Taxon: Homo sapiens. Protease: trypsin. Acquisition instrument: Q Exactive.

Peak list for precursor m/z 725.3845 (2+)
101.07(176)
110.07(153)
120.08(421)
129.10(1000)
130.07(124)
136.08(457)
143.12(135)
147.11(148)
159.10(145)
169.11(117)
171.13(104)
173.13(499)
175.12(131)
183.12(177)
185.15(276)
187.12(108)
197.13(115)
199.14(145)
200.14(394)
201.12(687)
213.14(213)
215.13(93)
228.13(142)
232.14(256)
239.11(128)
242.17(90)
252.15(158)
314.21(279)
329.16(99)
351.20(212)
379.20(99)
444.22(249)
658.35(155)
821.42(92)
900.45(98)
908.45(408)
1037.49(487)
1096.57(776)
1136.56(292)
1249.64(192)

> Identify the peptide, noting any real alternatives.
TVLVESYTLPDGR
Confidence: 0.99

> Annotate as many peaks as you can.
201.12 (b2+); 173.13 (a2+); 1037.49 (y9+); 136.08 (immonium Y); 908.45 (y8+); 1136.56 (y10+); 314.21 (b3+); 232.14 (y2+); 444.22 (y4+); 1249.64 (y11+); 658.35 (y6+); 175.12 (y1+); 821.42 (y7+)